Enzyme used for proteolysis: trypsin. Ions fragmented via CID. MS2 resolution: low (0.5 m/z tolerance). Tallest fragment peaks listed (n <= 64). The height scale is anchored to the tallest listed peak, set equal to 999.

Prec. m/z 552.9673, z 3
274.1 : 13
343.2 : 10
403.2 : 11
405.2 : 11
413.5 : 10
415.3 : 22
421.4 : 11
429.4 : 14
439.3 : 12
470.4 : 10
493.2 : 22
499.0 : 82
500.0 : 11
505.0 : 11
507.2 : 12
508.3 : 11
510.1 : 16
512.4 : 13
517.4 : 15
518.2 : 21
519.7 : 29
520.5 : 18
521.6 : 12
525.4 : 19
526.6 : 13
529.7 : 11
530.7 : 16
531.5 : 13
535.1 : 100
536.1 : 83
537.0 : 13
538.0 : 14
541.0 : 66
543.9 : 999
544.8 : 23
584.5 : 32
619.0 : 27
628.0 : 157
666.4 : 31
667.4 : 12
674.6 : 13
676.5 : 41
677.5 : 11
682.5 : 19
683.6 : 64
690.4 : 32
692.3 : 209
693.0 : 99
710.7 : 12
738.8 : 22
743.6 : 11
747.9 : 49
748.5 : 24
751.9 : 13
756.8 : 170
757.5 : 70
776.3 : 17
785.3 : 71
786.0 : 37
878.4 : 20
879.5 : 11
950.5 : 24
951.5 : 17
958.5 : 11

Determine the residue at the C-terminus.
K (lysine).

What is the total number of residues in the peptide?
Peptide length = 15 residues.

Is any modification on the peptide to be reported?
Yes. Modification list: a heavy SILAC label on K12, a heavy SILAC label on K14 and a heavy SILAC label on K15.

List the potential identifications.
1. SGEESEVLVADK(+8)NK(+8)K(+8), 99%

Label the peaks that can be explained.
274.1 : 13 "?"
343.2 : 10 "?"
403.2 : 11 "?"
405.2 : 11 "?"
413.5 : 10 "?"
415.3 : 22 "?"
421.4 : 11 "?"
429.4 : 14 "?"
439.3 : 12 "?"
470.4 : 10 "?"
493.2 : 22 "?"
499.0 : 82 "y13-H2O+++"
500.0 : 11 "?"
505.0 : 11 "?"
507.2 : 12 "?"
508.3 : 11 "?"
510.1 : 16 "?"
512.4 : 13 "?"
517.4 : 15 "?"
518.2 : 21 "?"
519.7 : 29 "y9++"
520.5 : 18 "?"
521.6 : 12 "?"
525.4 : 19 "?"
526.6 : 13 "?"
529.7 : 11 "?"
530.7 : 16 "?"
531.5 : 13 "?"
535.1 : 100 "?"
536.1 : 83 "?"
537.0 : 13 "?"
538.0 : 14 "?"
541.0 : 66 "?"
543.9 : 999 "?"
544.8 : 23 "?"
584.5 : 32 "y10++"
619.0 : 27 "?"
628.0 : 157 "y11++"
666.4 : 31 "?"
667.4 : 12 "?"
674.6 : 13 "?"
676.5 : 41 "?"
677.5 : 11 "?"
682.5 : 19 "?"
683.6 : 64 "?"
690.4 : 32 "?"
692.3 : 209 "y12++"
693.0 : 99 "?"
710.7 : 12 "?"
738.8 : 22 "?"
743.6 : 11 "?"
747.9 : 49 "?"
748.5 : 24 "?"
751.9 : 13 "?"
756.8 : 170 "y13++"
757.5 : 70 "?"
776.3 : 17 "?"
785.3 : 71 "y14++"
786.0 : 37 "?"
878.4 : 20 "?"
879.5 : 11 "?"
950.5 : 24 "?"
951.5 : 17 "?"
958.5 : 11 "?"

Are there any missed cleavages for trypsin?
None present.

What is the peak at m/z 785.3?
For m/z 785.3, the assignment is y14++: the last 14 residues (GEESEVLVADKNKK), charge 2+.